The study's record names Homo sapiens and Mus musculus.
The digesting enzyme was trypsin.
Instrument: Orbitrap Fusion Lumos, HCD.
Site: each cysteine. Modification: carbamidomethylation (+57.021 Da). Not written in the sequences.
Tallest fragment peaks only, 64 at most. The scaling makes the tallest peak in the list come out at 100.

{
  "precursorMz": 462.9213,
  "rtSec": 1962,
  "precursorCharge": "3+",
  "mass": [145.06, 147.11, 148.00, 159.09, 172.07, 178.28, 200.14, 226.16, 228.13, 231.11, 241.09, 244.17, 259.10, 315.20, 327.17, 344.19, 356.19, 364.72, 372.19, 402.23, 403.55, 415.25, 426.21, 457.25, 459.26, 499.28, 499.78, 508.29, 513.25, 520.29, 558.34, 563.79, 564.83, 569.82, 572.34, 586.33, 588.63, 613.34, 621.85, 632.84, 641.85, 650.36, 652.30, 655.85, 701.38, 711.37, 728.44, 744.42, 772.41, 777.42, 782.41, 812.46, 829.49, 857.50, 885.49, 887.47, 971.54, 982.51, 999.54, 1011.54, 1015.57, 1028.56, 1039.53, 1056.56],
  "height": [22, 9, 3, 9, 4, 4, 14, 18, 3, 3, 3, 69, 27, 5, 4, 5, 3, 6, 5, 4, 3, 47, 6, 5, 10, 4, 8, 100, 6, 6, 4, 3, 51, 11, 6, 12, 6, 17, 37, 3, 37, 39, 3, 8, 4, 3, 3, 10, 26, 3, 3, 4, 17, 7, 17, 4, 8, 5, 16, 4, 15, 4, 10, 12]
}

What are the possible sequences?
1. SGNLWTRLGSAPK, 99%

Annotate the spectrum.
145.06 b2, 147.11 y1, 159.09 immonium W, 172.07 int. GN, 200.14 int. NL-28, 226.16 y2-18, 228.13 int. NL, 231.11 a3, 241.09 b3-18, 244.17 y2, 259.10 b3, 315.20 y3, 344.19 a4, 364.72 y7^2, 372.19 b4, 402.23 y4, 415.25 y8^2, 457.25 parent-17^3, 459.26 y5, 499.28 y9-18^2, 499.78 y9-17^2, 508.29 y9^2, 563.79 b11-17^2, 564.83 y10^2, 572.34 y6, 613.34 y11-17^2, 621.85 y11^2, 641.85 y12-17^2, 650.36 y12^2, 728.44 y7, 812.46 y8-17, 829.49 y8, 1015.57 y9

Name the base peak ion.
The peak at m/z 508.29 is assigned to y9^2, which represents the last 9 residues (WTRLGSAPK), charge 2+.

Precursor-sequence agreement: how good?
The error is +0.4 ppm relative to the theoretical m/z of 462.9211.